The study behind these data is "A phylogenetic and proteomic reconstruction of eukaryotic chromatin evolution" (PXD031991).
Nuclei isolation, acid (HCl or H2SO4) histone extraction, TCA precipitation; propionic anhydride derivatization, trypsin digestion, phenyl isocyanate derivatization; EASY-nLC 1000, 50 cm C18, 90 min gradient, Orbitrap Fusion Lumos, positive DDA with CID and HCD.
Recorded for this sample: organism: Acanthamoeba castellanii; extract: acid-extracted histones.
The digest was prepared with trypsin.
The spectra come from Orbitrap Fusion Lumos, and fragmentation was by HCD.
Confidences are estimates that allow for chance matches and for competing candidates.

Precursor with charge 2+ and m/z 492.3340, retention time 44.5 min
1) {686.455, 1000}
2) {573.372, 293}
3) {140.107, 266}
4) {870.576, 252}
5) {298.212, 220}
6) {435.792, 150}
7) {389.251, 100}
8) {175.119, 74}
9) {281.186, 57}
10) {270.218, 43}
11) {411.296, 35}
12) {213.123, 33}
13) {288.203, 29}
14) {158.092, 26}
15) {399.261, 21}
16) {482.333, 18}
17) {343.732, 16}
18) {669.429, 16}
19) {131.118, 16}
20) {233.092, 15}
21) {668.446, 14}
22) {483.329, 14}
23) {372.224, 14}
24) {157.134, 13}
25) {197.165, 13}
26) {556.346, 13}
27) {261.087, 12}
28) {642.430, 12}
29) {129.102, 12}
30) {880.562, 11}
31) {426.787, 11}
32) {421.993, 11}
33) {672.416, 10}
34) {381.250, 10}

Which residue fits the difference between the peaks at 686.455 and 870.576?
The gap is 184.121, which matches lysine (K) with propionylation, residue mass 184.121.

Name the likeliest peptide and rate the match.
LK[+56.0262]LK[+56.0262]TLR
P(correct): 0.90
Competing matches: n/a

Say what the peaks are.
y1 175.119, y2 288.203, y3 389.251, y4 573.372, y5 686.455, y5++ 343.732, y6 870.576, y6++ 435.792, b2 298.212, b3 411.296, y1-NH3 158.092, y3-NH3 372.224, y4-NH3 556.346, y5-H2O 668.446, y5-NH3 669.429, y6-H2O++ 426.787, b2-NH3 281.186, a2 270.218, parent-H2O++ 483.329, internal LK[+56.0262]T-H2O 381.250, internal LK[+56.0262]T 399.261, internal K[+56.0262]LK[+56.0262] 482.333

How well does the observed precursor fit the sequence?
The theoretical m/z is 492.3342, which gives an error of -0.5 ppm.